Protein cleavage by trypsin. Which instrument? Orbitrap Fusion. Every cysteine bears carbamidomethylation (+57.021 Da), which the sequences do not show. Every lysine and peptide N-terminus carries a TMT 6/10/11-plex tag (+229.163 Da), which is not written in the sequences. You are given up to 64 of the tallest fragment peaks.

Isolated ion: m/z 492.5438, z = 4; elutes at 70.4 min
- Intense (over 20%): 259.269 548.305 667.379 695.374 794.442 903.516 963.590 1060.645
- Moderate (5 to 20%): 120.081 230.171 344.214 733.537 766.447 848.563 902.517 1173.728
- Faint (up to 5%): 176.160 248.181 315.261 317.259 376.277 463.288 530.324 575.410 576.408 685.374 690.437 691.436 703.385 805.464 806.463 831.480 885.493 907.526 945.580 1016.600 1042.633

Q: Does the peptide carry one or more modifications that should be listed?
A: No reportable modification.

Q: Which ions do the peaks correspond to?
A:
* 376.277 = y1
* 733.537 = y2
* 848.563 = y3
* 963.590 = y4
* 1060.645 = y5
* 1173.728 = y6
* 344.214 = b1
* 548.305 = b3
* 695.374 = b4
* 794.442 = b5
* 907.526 = b6
* 945.580 = y4-H2O
* 1042.633 = y5-H2O
* 463.288 = a2
* 667.379 = a4
* 766.447 = a5
* 685.374 = int PDDK
* 120.081 = imm(F)
* 230.171 = whole tag

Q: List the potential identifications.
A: NFGFVIPDDKK, 99%

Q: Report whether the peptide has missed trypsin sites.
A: 1 altogether: after K10.

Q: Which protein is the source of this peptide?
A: Ribonuclease R (rnr, O32231), residues 149 to 159.